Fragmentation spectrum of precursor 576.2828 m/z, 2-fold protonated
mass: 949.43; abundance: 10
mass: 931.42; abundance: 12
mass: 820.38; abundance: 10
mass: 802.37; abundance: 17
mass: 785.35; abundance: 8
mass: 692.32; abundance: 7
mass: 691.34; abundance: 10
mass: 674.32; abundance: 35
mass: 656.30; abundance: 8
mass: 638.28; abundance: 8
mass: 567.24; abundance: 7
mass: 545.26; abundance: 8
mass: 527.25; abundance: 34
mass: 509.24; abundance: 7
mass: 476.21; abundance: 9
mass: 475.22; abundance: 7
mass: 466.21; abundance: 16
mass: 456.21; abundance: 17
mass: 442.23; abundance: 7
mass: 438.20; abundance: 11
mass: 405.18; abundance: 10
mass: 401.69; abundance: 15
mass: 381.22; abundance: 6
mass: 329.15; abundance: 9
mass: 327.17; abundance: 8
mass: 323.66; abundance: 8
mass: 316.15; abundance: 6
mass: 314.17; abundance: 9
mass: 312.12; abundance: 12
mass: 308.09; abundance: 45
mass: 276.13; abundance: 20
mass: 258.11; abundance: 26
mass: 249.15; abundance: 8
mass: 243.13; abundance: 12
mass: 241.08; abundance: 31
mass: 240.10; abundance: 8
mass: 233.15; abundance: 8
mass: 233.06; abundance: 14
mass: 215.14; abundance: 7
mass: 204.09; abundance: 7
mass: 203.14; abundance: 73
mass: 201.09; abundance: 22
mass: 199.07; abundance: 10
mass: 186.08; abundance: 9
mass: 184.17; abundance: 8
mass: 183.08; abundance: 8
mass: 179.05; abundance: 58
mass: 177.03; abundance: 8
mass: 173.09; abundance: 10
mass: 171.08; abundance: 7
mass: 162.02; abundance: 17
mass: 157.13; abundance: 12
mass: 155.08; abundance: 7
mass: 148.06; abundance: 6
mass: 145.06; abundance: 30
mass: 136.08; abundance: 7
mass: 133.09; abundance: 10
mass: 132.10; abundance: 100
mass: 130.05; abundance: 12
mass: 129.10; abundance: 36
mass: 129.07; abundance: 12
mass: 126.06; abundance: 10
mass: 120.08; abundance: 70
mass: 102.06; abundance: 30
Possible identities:
* ESKEAFQEAL (0.99)
PTMs: none
Intensity explained: 56%
Backbone bonds with an ion: 5 of 9
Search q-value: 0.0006
Protein: Thioredoxin (Txn, P10639)
Protein's organism: Mus musculus
Peak identities: 132.10 y1, 203.14 y2, 545.26 b5, 692.32 b6, 820.38 b7, 949.43 b8, 475.22 b8 2+, 314.17 y3-H2O, 442.23 y4-H2O, 199.07 b2-H2O, 327.17 b3-H2O, 456.21 b4-H2O, 527.25 b5-H2O, 674.32 b6-H2O, 802.37 b7-H2O, 401.69 b7-H2O 2+, 931.42 b8-H2O, 466.21 b8-H2O 2+, 102.06 a1, 173.09 int(EA-CO), 183.08 int(EA-H2O), 201.09 int(EA), 240.10 int(QE-H2O), 258.11 int(QE), 276.13 int(FQ), 329.15 int(QEA), 405.18 int(FQE), 476.21 int(EAFQ), 120.08 imm(F)

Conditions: The sample comes from Mus musculus. Proteolytic digestion was not part of the sample preparation. Precursor fragmentation: HCD.